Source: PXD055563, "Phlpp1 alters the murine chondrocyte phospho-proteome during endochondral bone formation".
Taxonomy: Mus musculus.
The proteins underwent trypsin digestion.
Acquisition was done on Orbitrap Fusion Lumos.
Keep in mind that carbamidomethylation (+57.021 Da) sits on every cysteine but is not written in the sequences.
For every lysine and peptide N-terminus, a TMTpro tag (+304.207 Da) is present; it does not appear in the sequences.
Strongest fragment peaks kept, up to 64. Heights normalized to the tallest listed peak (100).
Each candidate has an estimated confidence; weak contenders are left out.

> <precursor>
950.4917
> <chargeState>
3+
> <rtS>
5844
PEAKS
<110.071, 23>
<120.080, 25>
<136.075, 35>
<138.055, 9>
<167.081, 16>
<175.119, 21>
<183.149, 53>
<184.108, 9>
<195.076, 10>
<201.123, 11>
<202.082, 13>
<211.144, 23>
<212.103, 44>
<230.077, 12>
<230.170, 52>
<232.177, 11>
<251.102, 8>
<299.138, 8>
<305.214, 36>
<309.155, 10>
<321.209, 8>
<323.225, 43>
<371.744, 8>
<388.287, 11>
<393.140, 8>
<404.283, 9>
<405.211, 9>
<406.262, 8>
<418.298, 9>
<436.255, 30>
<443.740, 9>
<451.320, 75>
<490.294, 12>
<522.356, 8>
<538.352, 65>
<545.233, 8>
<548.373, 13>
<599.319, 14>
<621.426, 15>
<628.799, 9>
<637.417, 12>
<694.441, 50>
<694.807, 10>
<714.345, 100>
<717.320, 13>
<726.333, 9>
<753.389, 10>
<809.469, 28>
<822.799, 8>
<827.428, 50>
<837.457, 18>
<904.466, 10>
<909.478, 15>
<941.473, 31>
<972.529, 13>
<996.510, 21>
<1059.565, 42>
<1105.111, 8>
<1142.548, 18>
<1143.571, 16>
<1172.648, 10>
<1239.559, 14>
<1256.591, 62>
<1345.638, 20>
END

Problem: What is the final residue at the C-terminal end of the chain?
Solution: Lysine, written K.

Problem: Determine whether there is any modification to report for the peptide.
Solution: Negative.

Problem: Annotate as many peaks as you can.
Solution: 451.320: y1, 538.352: y2, 637.417: y3, 694.441: y4, 809.469: y5, 972.529: y6, 1059.565: y7, 1172.648: y8, 436.255: b1, 599.319: b2, 714.345: b3, 827.428: b4, 941.473: b5, 1142.548: b7, 1256.591: b8, 1239.559: b8-NH3, 183.149: int PI-CO, 184.108: int NP-CO, 201.123: int IS, 202.082: int NS, 211.144: int PI, 212.103: int NP, 251.102: int SY, 309.155: int PNP, 136.075: immonium Y, 305.214: tag ion

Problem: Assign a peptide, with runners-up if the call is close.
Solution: MYDLNSNNPNPIISYDGVSK [confident]

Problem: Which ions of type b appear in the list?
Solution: b1, b2, b3, b4, b5, b7 and b8.

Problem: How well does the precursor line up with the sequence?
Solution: The calculated m/z equals 950.4927; accordingly, the error equals -1.0 ppm.

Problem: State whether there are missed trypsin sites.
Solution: No site was missed.

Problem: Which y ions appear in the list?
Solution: y1, y2, y3, y4, y5, y6, y7 and y8.